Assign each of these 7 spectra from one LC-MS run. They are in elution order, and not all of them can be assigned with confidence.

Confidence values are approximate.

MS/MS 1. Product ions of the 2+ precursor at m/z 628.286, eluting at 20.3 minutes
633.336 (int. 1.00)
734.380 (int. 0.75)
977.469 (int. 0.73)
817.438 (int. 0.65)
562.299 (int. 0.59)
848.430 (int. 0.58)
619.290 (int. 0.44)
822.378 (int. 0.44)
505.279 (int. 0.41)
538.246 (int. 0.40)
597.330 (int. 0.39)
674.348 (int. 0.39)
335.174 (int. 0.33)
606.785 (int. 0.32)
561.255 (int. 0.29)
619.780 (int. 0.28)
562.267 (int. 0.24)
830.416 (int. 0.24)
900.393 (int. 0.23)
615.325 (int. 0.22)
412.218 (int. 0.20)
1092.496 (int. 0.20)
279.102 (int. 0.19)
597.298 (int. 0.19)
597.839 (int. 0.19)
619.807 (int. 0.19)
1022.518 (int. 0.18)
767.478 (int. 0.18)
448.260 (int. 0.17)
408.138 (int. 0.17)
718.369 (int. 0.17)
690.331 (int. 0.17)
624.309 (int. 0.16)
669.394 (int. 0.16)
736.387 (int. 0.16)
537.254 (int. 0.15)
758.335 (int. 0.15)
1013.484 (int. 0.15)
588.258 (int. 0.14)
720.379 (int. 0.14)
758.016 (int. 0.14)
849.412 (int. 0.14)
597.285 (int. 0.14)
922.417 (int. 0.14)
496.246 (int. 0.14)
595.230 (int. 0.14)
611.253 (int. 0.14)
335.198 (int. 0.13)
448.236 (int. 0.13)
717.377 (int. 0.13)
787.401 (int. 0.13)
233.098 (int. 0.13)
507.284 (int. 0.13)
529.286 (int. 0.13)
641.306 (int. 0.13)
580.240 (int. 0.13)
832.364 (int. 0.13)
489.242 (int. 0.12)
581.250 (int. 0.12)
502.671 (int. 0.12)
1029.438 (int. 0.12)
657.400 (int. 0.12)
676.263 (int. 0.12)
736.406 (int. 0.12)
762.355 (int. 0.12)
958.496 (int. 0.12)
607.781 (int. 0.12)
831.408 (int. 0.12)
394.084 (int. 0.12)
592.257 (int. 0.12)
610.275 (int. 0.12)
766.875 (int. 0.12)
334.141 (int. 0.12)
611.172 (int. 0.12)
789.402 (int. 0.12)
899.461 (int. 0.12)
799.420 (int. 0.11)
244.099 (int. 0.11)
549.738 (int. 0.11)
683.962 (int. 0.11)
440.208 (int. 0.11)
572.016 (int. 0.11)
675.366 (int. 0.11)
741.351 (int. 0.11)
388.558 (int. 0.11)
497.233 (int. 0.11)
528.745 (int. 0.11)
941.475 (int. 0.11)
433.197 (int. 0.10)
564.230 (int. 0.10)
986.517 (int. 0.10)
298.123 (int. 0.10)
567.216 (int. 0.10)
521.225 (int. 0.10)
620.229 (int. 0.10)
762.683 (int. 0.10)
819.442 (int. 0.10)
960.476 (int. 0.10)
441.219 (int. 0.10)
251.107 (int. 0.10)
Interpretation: YDENTAGGLMGK
Confidence in the match: 99%
Share of listed intensity explained: 33%; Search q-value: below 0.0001
Matched peaks: y3 (335.17) | y4 (448.26) | y5 (505.28) | y6 (562.30) | y7 (633.34) | y8 (734.38) | y9 (848.43) | y10 (977.47) | y10++ (489.24) | y11 (1092.50) | b2 (279.10) | b3 (408.14) | y9-H2O (830.42) | y9-NH3 (831.41) | y11-NH3++ (538.25) | b6-H2O (676.26) | a2 (251.11) | precursor-NH3++ (619.78)

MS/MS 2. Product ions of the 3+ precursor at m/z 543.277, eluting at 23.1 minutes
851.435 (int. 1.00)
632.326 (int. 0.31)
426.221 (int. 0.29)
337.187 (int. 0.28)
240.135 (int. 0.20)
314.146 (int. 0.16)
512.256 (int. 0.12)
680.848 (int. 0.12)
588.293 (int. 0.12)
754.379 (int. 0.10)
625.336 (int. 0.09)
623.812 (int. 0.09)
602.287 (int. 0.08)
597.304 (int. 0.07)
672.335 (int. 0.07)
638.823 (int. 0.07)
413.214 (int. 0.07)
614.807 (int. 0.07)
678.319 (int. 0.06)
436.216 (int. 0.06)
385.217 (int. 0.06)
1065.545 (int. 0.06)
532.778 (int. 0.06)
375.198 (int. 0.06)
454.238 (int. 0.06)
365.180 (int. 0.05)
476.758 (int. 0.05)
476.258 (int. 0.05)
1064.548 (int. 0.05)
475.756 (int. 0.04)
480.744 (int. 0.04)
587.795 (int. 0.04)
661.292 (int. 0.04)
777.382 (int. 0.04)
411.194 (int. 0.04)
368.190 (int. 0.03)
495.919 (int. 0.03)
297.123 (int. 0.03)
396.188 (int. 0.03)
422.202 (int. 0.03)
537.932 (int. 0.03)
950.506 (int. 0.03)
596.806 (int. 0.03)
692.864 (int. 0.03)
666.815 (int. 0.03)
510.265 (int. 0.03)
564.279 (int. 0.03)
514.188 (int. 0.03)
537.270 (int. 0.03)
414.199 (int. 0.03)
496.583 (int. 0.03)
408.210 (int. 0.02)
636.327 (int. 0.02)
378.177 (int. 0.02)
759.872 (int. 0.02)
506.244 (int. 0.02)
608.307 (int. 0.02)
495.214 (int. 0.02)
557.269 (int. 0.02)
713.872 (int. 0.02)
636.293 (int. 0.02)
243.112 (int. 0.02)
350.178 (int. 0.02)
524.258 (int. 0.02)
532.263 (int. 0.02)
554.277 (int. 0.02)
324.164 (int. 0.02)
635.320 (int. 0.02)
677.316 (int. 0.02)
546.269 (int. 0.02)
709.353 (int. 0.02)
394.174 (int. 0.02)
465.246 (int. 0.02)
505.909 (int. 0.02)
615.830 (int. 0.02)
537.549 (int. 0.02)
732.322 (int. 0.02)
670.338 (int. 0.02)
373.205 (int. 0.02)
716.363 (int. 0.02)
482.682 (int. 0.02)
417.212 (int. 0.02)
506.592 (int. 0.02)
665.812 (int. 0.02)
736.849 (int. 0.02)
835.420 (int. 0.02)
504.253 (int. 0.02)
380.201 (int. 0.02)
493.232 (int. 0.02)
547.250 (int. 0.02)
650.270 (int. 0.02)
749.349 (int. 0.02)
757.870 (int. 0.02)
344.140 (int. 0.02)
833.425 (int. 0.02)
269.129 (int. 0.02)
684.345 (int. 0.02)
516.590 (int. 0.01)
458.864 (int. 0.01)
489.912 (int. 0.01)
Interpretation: ALSQFMVMVVSSNSK
Confidence in the match: 60%
Matched peaks: y8 (851.44) | y8++ (426.22) | y9 (950.51) | y9++ (475.76) | y11++ (614.81) | y4-H2O (417.21) | y5-H2O (504.25) | y8-H2O (833.43) | y10-H2O++ (532.26) | y12-NH3++ (670.34) | precursor-H2O+++ (537.27) | int. QFMV (506.24) | y9++ isotope (476.26) | y9++ 2nd isotope (476.76)

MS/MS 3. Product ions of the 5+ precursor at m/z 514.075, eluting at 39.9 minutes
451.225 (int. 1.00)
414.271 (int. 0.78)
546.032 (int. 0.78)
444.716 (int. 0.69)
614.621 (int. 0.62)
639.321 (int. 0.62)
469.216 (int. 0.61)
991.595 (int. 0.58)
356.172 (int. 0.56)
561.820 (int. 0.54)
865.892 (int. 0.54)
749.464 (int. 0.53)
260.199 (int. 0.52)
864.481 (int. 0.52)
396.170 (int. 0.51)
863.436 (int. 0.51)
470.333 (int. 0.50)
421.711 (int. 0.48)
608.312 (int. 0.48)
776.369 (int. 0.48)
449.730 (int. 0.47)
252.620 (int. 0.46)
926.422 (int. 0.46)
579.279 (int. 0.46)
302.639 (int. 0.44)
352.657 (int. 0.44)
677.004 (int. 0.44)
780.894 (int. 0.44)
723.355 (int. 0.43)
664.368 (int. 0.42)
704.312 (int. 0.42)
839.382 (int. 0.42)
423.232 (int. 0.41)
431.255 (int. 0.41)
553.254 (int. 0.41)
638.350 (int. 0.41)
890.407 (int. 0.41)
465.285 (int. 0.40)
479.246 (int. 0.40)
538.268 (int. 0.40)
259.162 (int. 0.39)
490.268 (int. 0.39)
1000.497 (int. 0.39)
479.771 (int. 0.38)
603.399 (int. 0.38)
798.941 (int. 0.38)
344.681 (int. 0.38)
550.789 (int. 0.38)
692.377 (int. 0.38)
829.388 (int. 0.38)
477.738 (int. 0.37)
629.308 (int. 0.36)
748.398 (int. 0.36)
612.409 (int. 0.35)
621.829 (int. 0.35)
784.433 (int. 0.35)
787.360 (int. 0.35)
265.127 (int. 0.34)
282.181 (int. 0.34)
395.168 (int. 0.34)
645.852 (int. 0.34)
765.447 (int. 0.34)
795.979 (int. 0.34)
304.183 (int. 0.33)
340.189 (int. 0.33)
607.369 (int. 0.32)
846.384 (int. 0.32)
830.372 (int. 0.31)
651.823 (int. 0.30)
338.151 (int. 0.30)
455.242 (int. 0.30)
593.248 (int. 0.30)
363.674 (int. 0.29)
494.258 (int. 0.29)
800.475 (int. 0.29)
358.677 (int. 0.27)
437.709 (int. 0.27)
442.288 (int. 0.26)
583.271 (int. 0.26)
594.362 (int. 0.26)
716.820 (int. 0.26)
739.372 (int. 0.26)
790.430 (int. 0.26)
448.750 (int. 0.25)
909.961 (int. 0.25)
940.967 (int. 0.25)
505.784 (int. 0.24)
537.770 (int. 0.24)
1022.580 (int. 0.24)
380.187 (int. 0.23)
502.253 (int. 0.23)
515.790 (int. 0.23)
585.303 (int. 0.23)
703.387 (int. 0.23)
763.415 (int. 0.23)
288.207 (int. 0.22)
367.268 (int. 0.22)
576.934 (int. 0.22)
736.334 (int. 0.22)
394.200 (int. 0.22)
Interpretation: AIAIHEAGHATVSWMLEHAAPLIK
Confidence in the match: 90%
Share of listed intensity explained: 9%; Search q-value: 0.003
Matched peaks: y2 (260.20) | y4 (470.33) | y6 (612.41) | y7 (749.46) | y9 (991.60) | y10++ (561.82) | b8 (763.42) | y11-H2O++ (645.85)

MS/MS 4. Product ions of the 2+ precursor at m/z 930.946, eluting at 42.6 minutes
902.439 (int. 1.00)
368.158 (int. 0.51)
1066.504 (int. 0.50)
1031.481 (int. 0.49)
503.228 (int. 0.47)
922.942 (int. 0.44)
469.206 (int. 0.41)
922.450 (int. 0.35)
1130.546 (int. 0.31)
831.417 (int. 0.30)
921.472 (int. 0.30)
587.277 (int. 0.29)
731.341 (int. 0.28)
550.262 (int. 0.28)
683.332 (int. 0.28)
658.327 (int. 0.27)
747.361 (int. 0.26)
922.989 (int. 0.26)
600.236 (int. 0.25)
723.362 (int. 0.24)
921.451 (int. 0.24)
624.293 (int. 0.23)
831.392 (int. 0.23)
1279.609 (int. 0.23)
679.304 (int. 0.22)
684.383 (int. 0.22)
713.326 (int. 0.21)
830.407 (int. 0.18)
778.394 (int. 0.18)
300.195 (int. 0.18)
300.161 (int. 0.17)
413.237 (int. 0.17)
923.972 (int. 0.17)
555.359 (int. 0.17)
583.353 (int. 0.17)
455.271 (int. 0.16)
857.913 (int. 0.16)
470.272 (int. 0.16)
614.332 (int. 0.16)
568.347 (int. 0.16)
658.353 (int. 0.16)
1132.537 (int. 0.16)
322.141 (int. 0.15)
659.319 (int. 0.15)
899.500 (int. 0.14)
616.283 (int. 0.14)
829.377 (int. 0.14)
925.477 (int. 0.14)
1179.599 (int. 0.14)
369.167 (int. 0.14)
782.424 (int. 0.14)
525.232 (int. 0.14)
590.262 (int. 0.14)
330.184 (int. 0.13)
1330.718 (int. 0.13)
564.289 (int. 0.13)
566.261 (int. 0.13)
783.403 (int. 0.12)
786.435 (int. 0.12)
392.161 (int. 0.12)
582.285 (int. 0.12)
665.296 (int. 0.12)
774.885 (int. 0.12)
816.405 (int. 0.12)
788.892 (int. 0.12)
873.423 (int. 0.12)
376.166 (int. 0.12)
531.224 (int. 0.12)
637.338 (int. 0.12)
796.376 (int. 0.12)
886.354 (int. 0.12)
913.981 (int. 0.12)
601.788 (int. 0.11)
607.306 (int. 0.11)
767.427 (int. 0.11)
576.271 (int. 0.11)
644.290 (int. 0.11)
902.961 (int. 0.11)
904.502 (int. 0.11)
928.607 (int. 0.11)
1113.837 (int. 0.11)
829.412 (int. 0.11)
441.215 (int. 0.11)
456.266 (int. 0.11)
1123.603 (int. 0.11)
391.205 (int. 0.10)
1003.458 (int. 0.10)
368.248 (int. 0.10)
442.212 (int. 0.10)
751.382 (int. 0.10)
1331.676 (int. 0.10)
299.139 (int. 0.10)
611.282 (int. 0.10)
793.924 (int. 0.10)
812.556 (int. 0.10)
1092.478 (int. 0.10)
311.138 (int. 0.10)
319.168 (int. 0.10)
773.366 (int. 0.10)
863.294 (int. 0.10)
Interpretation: FGYYSLVEPFAGGYYK
Confidence in the match: 90%
Share of listed intensity explained: 25%; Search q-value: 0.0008
Matched peaks: y5 (587.28) | y6 (658.33) | y8 (902.44) | y9 (1031.48) | y10 (1130.55) | y13++ (747.36) | b3 (368.16) | b4 (531.22) | b6 (731.34) | b7 (830.41) | b5-H2O (600.24) | b6-H2O (713.33) | a4 (503.23)
Probably mixed in: GTYFINVFDNDELVSK, 2+, precursor 930.95. Ions: b3 (322.14) | b4 (469.21) | y9 (1066.50) | y11 (1279.61)

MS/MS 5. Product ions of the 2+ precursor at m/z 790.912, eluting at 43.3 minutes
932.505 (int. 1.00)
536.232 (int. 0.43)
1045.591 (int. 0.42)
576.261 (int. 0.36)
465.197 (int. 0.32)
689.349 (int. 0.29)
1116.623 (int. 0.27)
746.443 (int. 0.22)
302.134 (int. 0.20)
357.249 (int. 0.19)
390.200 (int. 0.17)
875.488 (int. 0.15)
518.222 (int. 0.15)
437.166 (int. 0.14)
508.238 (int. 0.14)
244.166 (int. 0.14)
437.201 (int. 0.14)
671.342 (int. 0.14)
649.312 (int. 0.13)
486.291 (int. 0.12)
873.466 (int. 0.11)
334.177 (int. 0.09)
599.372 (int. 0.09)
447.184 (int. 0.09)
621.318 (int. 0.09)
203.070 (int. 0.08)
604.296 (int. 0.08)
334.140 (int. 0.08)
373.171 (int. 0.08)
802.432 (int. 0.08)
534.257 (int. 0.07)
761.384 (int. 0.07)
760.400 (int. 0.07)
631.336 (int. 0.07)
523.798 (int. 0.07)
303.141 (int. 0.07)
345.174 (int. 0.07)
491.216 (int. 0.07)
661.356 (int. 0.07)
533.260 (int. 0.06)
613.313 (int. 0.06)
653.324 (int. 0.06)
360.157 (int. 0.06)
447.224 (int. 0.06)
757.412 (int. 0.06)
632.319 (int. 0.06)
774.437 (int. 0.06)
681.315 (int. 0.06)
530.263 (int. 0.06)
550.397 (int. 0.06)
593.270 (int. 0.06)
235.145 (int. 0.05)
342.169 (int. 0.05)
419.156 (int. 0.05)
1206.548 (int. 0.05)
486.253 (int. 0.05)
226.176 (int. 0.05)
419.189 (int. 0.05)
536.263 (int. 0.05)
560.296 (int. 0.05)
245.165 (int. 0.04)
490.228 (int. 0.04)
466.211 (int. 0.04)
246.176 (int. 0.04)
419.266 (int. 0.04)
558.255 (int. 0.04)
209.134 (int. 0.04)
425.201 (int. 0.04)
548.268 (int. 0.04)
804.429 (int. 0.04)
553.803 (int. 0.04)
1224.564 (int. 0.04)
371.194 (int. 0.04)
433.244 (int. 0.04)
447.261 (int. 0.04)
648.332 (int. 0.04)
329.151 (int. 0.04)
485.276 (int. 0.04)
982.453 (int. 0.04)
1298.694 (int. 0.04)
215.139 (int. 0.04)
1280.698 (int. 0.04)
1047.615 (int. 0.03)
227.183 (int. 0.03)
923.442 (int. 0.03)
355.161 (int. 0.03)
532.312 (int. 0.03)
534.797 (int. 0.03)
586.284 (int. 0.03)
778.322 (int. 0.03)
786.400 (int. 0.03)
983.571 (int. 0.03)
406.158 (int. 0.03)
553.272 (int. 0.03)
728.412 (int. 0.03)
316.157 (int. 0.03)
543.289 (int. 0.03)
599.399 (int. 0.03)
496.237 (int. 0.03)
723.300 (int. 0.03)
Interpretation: SDVYALGEFLEIPK
Confidence in the match: 99%
Share of listed intensity explained: 54%; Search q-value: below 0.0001
Matched peaks: y2 (244.17) | y3 (357.25) | y4 (486.29) | y5 (599.37) | y6 (746.44) | y7 (875.49) | y8 (932.51) | y9 (1045.59) | y10 (1116.62) | b3 (302.13) | b4 (465.20) | b5 (536.23) | b6 (649.31) | b9 (982.45) | b11 (1224.56) | y11-H2O++ (631.34) | b4-H2O (447.18) | b5-H2O (518.22) | b11-H2O (1206.55) | a4 (437.20) | a5 (508.24) | a6 (621.32) | int. GEF (334.14) | int. VYA (334.18) | int. ALGE (371.19) | int. EFL (390.20) | int. LGEF (447.22) | int. VYAL (447.26)

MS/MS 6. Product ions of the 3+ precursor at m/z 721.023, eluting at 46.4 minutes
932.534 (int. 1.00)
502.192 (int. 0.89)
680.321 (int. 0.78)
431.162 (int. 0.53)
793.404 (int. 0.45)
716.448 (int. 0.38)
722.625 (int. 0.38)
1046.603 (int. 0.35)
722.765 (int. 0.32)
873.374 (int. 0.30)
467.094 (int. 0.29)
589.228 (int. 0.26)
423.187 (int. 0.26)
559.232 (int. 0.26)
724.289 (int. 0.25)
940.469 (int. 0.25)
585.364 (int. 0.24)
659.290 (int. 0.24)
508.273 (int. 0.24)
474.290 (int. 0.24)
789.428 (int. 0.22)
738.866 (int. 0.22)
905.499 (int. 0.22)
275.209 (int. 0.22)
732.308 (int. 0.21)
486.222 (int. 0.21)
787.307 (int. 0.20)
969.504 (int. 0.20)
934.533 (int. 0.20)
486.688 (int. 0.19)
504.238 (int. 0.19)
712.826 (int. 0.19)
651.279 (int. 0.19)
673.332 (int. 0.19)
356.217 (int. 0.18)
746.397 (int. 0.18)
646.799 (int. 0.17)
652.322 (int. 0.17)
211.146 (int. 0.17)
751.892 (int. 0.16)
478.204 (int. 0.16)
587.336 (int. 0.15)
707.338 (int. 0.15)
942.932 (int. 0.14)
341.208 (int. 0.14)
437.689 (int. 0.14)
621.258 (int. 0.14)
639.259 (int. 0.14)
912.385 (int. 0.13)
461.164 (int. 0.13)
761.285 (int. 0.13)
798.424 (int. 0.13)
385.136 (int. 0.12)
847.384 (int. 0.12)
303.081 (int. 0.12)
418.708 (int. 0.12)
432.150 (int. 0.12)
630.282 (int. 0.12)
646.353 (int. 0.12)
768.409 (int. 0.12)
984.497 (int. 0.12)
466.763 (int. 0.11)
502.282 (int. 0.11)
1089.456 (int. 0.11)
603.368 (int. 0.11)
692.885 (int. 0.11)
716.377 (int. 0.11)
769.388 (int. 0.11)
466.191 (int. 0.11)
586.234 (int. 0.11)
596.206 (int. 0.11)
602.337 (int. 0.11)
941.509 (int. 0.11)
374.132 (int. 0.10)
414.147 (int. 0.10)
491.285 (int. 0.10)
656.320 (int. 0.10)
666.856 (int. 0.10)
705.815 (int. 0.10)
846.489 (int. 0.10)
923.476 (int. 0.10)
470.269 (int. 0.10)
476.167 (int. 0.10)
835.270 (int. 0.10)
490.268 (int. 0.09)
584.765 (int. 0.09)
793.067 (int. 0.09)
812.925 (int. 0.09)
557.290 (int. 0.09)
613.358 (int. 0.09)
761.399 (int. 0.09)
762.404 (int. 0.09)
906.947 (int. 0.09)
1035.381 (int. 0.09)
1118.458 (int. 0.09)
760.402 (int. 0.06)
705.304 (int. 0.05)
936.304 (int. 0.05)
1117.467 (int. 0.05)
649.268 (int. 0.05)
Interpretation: NWNSEEIDQISELITELK
Confidence in the match: 90%
Share of listed intensity explained: 18%; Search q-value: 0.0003
Matched peaks: y5 (603.37) | y6 (716.45) | y8 (932.53) | y8++ (466.76) | y10++ (587.34) | b4 (502.19) | b7 (873.37) | y5-H2O (585.36) | y12-NH3++ (692.89)

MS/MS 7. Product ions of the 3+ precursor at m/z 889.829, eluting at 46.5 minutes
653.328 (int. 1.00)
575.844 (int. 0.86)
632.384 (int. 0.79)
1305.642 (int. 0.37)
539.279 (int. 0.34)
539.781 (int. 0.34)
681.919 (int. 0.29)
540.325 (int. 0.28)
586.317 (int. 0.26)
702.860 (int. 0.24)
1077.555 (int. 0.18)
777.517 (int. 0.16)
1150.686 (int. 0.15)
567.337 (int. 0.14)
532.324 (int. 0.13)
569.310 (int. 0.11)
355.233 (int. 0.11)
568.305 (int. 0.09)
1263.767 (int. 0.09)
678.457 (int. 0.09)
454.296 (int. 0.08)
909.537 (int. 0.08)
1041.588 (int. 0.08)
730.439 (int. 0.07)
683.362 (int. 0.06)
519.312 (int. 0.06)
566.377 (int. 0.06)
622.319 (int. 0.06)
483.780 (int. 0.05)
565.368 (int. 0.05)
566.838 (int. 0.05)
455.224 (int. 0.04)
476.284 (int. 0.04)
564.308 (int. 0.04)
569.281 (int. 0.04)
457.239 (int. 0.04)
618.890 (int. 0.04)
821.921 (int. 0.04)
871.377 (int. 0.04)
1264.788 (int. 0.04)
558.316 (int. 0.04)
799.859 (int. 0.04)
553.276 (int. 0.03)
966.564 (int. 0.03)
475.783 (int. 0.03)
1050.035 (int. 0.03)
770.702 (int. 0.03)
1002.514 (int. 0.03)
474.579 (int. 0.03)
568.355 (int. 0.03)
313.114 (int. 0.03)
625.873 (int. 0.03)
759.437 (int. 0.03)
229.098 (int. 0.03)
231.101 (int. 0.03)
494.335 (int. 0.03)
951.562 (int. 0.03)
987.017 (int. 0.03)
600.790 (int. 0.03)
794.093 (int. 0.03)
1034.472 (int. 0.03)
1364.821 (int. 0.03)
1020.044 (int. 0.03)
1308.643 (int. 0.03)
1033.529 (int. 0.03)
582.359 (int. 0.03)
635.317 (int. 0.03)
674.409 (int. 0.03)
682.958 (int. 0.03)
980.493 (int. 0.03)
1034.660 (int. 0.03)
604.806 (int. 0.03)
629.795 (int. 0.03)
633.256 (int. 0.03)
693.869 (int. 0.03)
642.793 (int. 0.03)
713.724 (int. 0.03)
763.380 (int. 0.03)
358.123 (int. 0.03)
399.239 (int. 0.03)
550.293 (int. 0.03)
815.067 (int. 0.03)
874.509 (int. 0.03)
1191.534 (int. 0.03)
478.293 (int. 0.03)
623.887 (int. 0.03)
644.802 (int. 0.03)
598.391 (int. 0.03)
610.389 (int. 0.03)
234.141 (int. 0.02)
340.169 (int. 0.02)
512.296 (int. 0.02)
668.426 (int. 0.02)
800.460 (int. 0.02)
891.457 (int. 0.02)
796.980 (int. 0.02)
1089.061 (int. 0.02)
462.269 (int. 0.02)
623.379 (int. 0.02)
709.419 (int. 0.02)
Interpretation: LSQSGLPLIGLAIVPMPGANYLDISK
Confidence in the match: 90%
Share of listed intensity explained: 42%; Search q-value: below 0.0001
Matched peaks: y2 (234.14) | y9 (980.49) | y10 (1077.56) | y10++ (539.28) | y11++ (604.81) | y12 (1305.64) | y12++ (653.33) | y13++ (702.86) | y20++ (1041.59) | b6 (586.32) | b7 (683.36) | b9 (909.54) | b10 (966.56) | b12 (1150.69) | b13 (1263.77) | y5-NH3 (558.32) | y13-H2O++ (693.87) | b5-H2O (455.22) | b6-H2O (568.31) | int. IGLA (355.23) | int. PLIGL (494.34) | int. PLIGLA (565.37) | y10++ isotope (539.78)

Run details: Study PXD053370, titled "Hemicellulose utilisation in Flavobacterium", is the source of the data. Species: Flavobacterium sp. F52. The digest was prepared with trypsin. Instrument | Orbitrap Fusion.